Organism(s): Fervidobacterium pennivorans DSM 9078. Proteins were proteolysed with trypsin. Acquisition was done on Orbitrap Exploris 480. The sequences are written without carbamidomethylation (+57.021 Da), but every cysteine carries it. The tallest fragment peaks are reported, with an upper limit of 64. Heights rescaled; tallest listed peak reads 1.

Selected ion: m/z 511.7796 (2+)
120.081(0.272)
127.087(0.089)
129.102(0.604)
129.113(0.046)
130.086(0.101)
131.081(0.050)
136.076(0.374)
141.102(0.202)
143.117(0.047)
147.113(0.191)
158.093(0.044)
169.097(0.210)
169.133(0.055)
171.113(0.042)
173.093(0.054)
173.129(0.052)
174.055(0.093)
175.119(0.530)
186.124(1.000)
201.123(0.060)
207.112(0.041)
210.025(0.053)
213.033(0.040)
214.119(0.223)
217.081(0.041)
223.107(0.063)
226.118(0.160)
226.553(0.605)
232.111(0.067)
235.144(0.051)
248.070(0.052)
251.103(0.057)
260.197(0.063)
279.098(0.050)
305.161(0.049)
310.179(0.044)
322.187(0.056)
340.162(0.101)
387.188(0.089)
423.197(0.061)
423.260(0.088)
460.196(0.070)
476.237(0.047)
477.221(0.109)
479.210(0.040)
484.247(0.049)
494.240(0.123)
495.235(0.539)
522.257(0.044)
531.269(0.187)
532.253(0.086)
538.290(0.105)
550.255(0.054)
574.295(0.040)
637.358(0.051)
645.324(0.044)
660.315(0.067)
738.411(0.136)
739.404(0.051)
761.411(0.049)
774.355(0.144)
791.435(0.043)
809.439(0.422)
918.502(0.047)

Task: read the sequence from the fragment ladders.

A precursor at m/z 511.7796 with charge 2+ means a neutral mass of 1021.545 Da.

From the C-terminus, the y series, with water plus one proton (19.018) as its origin:
y1 147.113: +128.095 = K
y2 260.197: +113.084 = L/I
y3 423.260: +163.063 = Y
y4 538.290: +115.030 = D
y5 637.358: +99.068 = V
y6 738.411: +101.053 = T
y7 809.439: +71.028 = A
Mass difference, last y ion to MH+: 213.11 = tentatively G + R, or N + V, order unknown

Together the steps give [213.11]ATVDYLK, with each open stretch written as its mass. L is written for L/I.

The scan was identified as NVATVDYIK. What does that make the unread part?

213.11: NV, 213.111 by calculation
Whole peptide: calculated 1021.544 Da, measured 1021.545.

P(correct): 0.99
Peak annotations: 129.102 (y1-H2O), 130.086 (y1-NH3), 136.076 (immonium Y), 147.113 (y1), 186.124 (a2), 214.119 (b2), 260.197 (y2), 310.179 (y5-H2O++), 387.188 (int. ATVD), 423.260 (y3), 479.210 (int. TVDY), 538.290 (y4), 637.358 (y5), 738.411 (y6), 791.435 (y7-H2O), 809.439 (y7)